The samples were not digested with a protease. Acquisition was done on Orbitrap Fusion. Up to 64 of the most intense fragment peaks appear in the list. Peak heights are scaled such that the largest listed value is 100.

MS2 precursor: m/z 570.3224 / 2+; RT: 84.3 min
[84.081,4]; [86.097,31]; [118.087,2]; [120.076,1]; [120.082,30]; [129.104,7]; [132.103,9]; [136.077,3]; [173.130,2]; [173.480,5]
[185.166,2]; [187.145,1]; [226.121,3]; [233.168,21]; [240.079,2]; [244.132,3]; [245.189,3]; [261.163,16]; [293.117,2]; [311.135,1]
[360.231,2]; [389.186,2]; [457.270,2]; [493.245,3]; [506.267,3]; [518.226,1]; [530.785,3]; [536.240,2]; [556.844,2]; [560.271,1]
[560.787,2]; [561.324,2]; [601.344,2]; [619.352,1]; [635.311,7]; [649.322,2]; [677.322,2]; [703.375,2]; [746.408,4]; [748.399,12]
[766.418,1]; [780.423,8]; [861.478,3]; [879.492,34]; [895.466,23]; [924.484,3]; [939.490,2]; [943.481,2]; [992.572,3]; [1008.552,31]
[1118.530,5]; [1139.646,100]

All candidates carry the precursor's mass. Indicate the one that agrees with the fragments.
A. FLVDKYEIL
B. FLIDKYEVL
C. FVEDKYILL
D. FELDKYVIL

Pick A, FLVDKYEIL.

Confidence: 0.99
Fragment matches:
84.081 immonium K-NH3
86.097 immonium L/I
120.082 immonium F
132.103 y1
136.077 immonium Y
233.168 a2
244.132 int. DK
245.189 y2
261.163 b2
293.117 int. YE
360.231 b3
506.267 int. VDKY
536.240 int. DKYE
561.324 precursor-H2O^2
766.418 b6
780.423 y6
861.478 y7-H2O
879.492 y7
895.466 b7
992.572 y8
1008.552 b8
1139.646 precursor